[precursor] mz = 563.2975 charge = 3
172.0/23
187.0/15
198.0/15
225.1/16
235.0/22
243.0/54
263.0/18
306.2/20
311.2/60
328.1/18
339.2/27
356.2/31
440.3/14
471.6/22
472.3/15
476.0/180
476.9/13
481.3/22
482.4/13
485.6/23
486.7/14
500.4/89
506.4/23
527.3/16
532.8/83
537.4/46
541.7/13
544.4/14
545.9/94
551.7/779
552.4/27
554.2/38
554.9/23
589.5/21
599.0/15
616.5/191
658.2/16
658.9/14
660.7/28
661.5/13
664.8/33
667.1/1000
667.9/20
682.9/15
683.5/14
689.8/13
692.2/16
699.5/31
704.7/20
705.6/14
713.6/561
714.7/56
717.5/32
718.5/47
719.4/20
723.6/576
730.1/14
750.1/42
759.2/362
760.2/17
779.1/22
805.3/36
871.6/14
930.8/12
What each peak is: 805.3 [y6] | 481.3 [y8^2 +GV] | 616.5 [y11^2 +NGV] | 667.1 [y12^2 +T] | 723.6 [y13^2 +L] | 759.2 [y14^2 +A] | 172.0 [b2 +GN] | 243.0 [b3 +A] | 356.2 [b4 +L] | 500.4 [y14-18^3] | 339.2 [b4-17]
Peptide candidates:
1. GNALTNGVGVLKEEMR (firm, 99%)
Mods: none
Molecular formula: C70H122N22O24S
Precursor mass error: -1.0 ppm
Matched intensity: 47%
Backbone bonds with an ion: 6 of 15
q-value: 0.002
Organism: Staphylococcus aureus
Measured neutral mass: 1686.871 Da
Residues whose order the peaks leave open: G1-N2, N6-V8, G9-V10, L11-R16

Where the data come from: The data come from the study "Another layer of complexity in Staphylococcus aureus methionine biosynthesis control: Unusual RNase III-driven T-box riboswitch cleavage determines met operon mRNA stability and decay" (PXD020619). The sample is from Staphylococcus aureus subsp. aureus str. Newman. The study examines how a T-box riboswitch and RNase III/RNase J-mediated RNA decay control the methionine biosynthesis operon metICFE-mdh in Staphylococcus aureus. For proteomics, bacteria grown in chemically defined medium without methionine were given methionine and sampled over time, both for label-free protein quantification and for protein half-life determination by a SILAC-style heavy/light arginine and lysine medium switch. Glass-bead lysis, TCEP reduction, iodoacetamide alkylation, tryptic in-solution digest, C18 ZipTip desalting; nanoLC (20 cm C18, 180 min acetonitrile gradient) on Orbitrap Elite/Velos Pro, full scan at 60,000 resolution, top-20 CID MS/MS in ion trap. The enzyme used for digestion was trypsin. Ion dissociation was performed by CID. The fragment scans are low resolution (about ±0.5 m/z).